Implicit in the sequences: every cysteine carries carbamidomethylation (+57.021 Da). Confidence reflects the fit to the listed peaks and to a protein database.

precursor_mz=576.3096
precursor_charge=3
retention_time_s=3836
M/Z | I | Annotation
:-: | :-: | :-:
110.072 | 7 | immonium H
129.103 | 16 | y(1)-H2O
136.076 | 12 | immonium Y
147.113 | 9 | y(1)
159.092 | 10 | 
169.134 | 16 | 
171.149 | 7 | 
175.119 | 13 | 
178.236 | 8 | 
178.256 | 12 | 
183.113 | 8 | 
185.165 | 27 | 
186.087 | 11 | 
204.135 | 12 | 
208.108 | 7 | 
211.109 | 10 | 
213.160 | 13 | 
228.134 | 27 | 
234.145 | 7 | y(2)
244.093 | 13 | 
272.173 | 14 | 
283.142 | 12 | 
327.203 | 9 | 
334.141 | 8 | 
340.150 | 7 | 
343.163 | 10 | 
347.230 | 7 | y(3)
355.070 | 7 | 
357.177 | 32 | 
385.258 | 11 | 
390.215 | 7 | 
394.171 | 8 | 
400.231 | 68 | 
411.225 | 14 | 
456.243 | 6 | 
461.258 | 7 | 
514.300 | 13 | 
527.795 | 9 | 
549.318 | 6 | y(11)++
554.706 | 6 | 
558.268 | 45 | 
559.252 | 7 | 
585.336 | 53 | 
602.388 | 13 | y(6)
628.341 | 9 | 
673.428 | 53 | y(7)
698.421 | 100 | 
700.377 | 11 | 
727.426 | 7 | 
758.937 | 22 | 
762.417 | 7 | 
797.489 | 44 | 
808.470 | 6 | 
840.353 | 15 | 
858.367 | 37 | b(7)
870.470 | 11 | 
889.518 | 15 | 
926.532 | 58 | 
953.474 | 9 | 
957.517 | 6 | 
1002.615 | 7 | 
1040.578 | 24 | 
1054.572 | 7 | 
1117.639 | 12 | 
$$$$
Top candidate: EYIHSNNPVAAALLSK (0.90)
Monoisotopic mass: 1725.9050 Da
Explained intensity: 16%
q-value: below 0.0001
Observed mass: 1725.907 Da
Order taken from the database: E1-S5, P8-V9, A11-L13

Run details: Sample organism: Moorella thermoacetica ATCC 39073. Conditions of this sample: strain: ATCC 39073. Digest: trypsin. Instrument: Orbitrap Fusion Lumos; fragmentation: HCD.